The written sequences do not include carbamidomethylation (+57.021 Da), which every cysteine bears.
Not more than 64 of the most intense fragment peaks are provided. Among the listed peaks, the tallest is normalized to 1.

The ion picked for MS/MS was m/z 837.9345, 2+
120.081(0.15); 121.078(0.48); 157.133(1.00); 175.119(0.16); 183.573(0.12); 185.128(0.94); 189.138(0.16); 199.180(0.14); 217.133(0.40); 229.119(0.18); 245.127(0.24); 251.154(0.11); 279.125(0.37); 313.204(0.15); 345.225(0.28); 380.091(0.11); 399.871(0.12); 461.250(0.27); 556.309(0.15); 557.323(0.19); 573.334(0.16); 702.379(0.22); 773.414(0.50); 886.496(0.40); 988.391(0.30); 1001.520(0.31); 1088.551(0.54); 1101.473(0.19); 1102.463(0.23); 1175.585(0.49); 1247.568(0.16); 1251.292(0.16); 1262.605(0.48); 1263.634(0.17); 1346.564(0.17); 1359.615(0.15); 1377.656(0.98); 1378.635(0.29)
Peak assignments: 157.133 (a2); 175.119 (y1); 185.128 (b2); 229.119 (int. ID); 345.225 (y3); 556.309 (y5-NH3); 573.334 (y5); 702.379 (y6); 773.414 (y7); 886.496 (y8); 1001.520 (y9); 1088.551 (y10); 1175.585 (y11); 1262.605 (y12); 1359.615 (y13-H2O); 1377.656 (y13)
Top candidate: ALIDSSSDLAEEVGIR
Assignment confidence: 99%
Modified residues: none | Molecular formula: C70H119N19O28 | Calculated mass: 1673.8472 Da | Matched intensity: 60% | Bond coverage: 12 of 15 | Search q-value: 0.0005 | Measured neutral mass: 1673.854 Da

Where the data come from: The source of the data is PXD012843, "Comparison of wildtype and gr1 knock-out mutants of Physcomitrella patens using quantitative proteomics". Sample origin: Physcomitrium patens. The digesting enzyme was trypsin. Acquisition: HCD on Q Exactive.